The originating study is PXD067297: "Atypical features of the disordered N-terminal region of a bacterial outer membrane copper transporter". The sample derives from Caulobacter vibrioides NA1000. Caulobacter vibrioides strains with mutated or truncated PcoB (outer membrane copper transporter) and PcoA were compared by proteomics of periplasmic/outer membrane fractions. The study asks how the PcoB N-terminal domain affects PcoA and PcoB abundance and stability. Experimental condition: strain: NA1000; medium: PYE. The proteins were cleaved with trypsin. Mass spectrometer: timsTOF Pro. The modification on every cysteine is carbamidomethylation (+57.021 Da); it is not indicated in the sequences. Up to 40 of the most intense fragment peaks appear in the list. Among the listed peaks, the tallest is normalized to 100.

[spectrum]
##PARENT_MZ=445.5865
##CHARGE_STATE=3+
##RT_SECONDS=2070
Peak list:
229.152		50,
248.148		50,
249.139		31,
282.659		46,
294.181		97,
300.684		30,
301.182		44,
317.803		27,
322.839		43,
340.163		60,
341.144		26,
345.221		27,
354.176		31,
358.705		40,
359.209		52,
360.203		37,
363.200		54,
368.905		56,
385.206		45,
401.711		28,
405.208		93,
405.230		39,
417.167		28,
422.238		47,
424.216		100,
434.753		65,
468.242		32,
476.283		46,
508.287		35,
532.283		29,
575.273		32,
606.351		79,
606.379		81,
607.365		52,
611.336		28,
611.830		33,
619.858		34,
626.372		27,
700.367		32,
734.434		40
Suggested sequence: PLKDFQALQFK, probability 0.45; alternatively something else, probability 0.55
Ions assigned:
* 294.181 = y2
* 405.208 = y3-NH3
* 422.238 = y3
* 606.351 = y5
* 734.434 = y6